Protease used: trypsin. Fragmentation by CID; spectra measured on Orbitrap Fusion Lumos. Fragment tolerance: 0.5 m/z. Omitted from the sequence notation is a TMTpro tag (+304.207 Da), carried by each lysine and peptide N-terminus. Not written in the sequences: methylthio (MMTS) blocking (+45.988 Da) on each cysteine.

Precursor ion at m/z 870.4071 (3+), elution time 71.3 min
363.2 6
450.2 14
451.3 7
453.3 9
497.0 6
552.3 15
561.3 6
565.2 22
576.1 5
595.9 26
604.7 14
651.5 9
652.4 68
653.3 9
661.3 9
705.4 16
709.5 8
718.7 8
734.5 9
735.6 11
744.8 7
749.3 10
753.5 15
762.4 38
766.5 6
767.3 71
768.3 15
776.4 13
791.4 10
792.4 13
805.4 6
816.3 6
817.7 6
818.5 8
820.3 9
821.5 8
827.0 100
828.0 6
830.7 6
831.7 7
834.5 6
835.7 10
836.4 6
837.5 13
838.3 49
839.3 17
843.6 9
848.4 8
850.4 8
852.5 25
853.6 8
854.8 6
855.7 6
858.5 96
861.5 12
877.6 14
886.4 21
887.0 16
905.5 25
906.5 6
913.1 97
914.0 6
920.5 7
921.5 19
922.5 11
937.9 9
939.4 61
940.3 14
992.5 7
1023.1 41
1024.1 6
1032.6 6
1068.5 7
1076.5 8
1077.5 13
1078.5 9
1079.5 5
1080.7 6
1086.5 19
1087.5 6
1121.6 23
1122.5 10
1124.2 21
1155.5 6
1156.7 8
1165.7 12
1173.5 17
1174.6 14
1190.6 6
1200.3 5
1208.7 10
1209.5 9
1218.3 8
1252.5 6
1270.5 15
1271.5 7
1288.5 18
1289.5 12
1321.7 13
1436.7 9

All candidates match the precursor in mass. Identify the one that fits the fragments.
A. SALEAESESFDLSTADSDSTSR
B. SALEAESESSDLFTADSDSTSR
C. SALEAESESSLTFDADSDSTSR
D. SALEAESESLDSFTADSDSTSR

SALEAESESLDSFTADSDSTSR (D). Count the b and y ions that match: 16 for A, 17 for B, 15 for C and 21 for D.

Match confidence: high, 99%
Labelled peaks: 363.2 (y3) | 450.2 (y4) | 565.2 (y5) | 652.4 (y6) | 653.3 (y6 13C) | 705.4 (b4) | 744.8 (y14++) | 749.3 (y7-H2O) | 753.5 (b12-H2O++) | 762.4 (b12++) | 767.3 (y7) | 768.3 (y7 13C) | 776.4 (b5) | 820.3 (y8-H2O) | 827.0 (b13-H2O++) | 838.3 (y8) | 839.3 (y8 13C) | 877.6 (b14-H2O++ or a6) | 886.4 (b14++) | 905.5 (b6) | 906.5 (b6 13C) | 913.1 (b15-H2O++) | 939.4 (y9) | 940.3 (y9 13C) | 992.5 (b7) | 1023.1 (b17++) | 1068.5 (y10-H2O) | 1086.5 (y10) | 1087.5 (y10 13C) | 1121.6 (b8) | 1122.5 (b8 13C) | 1124.2 (b19++) | 1165.7 (b20-H2O++) | 1173.5 (y11) | 1190.6 (b9-H2O) | 1218.3 (b21++) | 1270.5 (y12-H2O) | 1288.5 (y12) | 1289.5 (y12 13C) | 1321.7 (b10) | 1436.7 (b11)